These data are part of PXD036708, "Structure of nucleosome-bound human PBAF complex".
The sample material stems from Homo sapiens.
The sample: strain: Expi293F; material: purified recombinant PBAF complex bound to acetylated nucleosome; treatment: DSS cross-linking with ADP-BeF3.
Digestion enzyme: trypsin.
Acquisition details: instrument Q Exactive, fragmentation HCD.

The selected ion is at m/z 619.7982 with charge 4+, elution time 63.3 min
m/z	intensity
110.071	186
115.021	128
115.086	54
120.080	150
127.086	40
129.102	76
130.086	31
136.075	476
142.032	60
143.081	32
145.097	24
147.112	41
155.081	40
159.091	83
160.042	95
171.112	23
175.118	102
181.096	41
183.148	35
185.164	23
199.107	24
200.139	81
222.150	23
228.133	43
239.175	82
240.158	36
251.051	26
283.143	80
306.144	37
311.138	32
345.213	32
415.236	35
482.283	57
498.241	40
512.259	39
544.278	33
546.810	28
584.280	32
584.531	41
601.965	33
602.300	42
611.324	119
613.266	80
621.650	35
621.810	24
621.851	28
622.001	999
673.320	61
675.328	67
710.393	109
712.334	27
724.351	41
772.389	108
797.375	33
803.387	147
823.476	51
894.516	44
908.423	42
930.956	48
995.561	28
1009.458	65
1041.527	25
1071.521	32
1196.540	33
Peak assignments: 110.071 = imm H, 115.086 = a2, 120.080 = imm F, 129.102 = y1-H2O, 130.086 = y1-NH3, 136.075 = imm Y, 143.081 = b2, 147.112 = y1, 306.144 = b3, 345.213 = y3, 415.236 = GPIF internal, 584.280 = y19(4+), 584.531 = y19(4+) isotope, 601.965 = y15(3+), 602.300 = y15(3+) isotope, 675.328 = y17(3+), 724.351 = y18(3+), 797.375 = y13(2+), 930.956 = y16(2+), 1196.540 = y10
Suggested sequence: AAYFYGPIFIHPEETEHEPTK
Confidence in the match: fairly high, 95%
Not ruled out: nothing close
Chemical formula: C117H162N26O34; Monoisotopic mass: 2475.1747 Da; Precursor mass error: -4.4 ppm; Backbone bonds with an ion: 9 of 20; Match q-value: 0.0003; From protein: Protein polybromo-1 (PBRM1, Q86U86); Position in protein: 1188-1208; Organism: Homo sapiens; Measured neutral mass: 2475.164 Da; Cleavage: one end was not made by the enzyme